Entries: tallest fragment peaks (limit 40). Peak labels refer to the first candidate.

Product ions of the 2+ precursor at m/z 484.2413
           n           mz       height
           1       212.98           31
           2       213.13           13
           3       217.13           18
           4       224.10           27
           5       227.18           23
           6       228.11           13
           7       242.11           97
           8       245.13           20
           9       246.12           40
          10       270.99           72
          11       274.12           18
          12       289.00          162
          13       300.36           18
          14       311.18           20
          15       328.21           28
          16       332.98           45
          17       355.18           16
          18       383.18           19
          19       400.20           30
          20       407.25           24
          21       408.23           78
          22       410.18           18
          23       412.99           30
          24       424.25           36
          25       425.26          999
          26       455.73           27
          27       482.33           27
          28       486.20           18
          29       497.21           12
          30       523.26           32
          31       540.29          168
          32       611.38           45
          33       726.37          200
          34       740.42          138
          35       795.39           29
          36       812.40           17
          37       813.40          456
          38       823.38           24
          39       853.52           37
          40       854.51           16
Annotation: 217.13 [internal-PF-CO], 224.10 [b3-H2O], 242.11 [b3], 245.13 [internal-PF], 246.12 [internal-SW-CO], 274.12 [internal-SW], 311.18 [y2-NH3], 328.21 [y2], 355.18 [y5-NH3(2+)], 407.25 [y3-H2O], 408.23 [y3-NH3], 410.18 [b4-H2O], 425.26 [y3], 455.73 [y7(2+)], 523.26 [y4-NH3], 540.29 [y4], 726.37 [y5], 795.39 [y6-H2O], 813.40 [y6]
Proposed sequence: GPSWDPFR[Label:13C(6)]
Estimated confidence: 99%
Chemical formula: C39[13C]6H60N12O12 | Monoisotopic mass: 966.4655 Da | Mass error: +2.6 ppm | Bond coverage: 6 of 7 | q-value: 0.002 | Protein match: Heat shock protein beta-1 (HSPB1, P04792) | Residues: 13-20 | Protein's organism: Homo sapiens | Observed mass: 966.468 Da

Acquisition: Source organism: Homo sapiens. Conditions of this sample: strain: Jurkat (CD22BBz CAR clone) co-incubated with NALM6; material: cells; time: 15 min co-incubation; extract: phosphopeptides (TiO2 and Fe-NTA enrichment); fraction: high pH fraction 11. Enzyme: trypsin. Precursors were fragmented using HCD; instrument: Q Exactive HF-X.